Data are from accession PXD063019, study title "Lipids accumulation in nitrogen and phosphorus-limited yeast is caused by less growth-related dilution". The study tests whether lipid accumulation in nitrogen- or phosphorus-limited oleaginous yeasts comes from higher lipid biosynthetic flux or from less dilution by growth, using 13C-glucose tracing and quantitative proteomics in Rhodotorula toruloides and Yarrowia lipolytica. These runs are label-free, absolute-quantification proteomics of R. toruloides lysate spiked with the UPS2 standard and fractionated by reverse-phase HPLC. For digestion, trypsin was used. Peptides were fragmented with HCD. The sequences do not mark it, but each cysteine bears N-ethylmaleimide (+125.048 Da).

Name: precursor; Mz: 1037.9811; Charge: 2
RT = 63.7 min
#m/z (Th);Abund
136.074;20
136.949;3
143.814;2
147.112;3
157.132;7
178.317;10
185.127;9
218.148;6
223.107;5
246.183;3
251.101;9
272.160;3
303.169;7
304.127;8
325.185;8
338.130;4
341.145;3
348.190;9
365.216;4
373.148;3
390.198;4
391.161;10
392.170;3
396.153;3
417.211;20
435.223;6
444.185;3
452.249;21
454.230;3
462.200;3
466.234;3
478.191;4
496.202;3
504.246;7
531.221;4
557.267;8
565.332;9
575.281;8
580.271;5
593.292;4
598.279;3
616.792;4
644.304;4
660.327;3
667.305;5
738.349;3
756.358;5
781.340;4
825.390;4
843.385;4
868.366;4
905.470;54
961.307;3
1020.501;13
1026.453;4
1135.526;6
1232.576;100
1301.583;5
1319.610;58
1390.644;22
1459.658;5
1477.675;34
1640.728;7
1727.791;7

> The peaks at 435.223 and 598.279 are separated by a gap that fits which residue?
Between the peaks lies a gap of 163.056, matching tyrosine (Y), for which the residue mass is 163.063.

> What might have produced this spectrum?
- ALYSYSASPDDPNEISFAK [almost certain]

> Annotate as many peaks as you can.
y1 +K 147.112; y2 +A 218.148; y3 +F 365.216; y4 +S 452.249; y5 +I 565.332; y8 +PNE 905.470; y9 +D 1020.501; y10 +D 1135.526; y11 +P 1232.576; y11(2+) 616.792; y12 +S 1319.610; y13 +A 1390.644; y14 +S 1477.675; y15 +Y 1640.728; y16 +S 1727.791; b2 +AL 185.127; b3 +Y 348.190; b4 +S 435.223; b5 +Y 598.279; b7 +SA 756.358; b8 +S 843.385; y12-18 1301.583; y14-18 1459.658; b4-18 417.211; b5-18 580.271; b6-18 667.305; b7-18 738.349; a2 157.132; int. YS-28 223.107; int. YS 251.101; int. PNE 341.145; int. PNEI 454.230; immonium Y 136.074

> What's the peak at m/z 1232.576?
m/z 1232.576 is due to y11, that is, the last 11 residues (PDDPNEISFAK), charge 1+.